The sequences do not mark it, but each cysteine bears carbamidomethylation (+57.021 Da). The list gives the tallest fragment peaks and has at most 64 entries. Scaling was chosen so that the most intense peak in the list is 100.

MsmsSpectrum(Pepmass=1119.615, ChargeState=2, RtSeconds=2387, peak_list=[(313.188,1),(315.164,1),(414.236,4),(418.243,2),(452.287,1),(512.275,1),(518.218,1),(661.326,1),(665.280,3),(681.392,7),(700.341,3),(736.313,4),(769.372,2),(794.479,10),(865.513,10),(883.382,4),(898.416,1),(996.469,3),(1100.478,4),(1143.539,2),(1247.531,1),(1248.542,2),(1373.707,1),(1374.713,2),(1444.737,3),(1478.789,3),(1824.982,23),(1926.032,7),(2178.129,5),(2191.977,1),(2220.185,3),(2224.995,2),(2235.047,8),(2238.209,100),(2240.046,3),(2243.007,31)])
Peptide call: GGVVTPGLIAPSSNLGASEISGVR
Assignment confidence: strong, 90%
Calculated monoisotopic mass: 2237.2016 Da; Intensity explained: 65%; Species: Caulobacter vibrioides; Precursor neutral mass: 2237.215 Da; Stretches of unproven order: G1-V4, P6-L8, P11-I20, S21-R24
Fragment matches:
ion	m/z
precursor	2238.209
y19	1824.982
b10	865.513
b9	794.479
b8	681.392
y20	1926.032
b5	414.236
y15	1444.737
y14 isotope	1374.713
y4	418.243
y14	1373.707
b4	313.188
int. PGLIA	452.287

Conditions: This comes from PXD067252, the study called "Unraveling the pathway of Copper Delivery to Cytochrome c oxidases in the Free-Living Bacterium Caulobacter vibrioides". Species sampled: Caulobacter vibrioides NA1000. Sample details: strain: NA1000; material: whole cells. Enzymatic digestion was performed using trypsin. Source instrument: timsTOF Pro.